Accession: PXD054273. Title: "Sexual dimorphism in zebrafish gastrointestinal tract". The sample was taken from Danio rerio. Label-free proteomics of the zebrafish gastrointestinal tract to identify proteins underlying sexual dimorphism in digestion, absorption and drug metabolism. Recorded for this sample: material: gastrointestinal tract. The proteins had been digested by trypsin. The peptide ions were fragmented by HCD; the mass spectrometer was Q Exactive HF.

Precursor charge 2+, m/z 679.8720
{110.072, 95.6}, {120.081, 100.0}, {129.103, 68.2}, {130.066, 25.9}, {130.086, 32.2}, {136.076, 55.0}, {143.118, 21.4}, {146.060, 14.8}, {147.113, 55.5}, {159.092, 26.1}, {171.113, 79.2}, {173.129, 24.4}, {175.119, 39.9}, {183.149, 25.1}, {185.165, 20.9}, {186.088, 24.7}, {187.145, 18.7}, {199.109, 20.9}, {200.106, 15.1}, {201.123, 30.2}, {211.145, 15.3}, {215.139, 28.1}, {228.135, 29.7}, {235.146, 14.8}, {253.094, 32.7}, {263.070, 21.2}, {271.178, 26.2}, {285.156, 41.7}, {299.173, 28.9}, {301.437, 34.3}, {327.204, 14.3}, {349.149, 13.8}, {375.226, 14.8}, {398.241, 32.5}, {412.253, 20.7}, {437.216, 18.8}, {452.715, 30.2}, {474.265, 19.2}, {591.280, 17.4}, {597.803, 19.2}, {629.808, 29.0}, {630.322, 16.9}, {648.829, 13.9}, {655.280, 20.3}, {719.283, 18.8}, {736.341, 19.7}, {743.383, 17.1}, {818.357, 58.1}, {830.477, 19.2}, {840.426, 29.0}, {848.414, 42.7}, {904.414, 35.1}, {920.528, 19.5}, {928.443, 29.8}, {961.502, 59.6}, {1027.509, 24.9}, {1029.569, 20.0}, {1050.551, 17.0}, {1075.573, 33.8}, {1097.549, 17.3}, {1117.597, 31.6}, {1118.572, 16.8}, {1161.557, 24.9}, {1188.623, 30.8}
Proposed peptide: VAAGVLC(+57.02)ELALDK, 99%
Calculated mass: 1357.7275 Da
Intensity explained: 30%
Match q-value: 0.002
Taxon: Danio rerio
Residues whose order the peaks leave open: V1-A2, C7-A10, L11-D12
Fragment ions: b2 (171.113), y1-18 (129.103), y8 (961.502), y1 (147.113), y7 (848.414), b5 (398.241), y1-17 (130.086), y10 (1117.597), y11 (1188.623), internal-AGV (228.135), b4 (299.173), a4 (271.178), a2 (143.118), internal-AAG (200.106), y3 (375.226)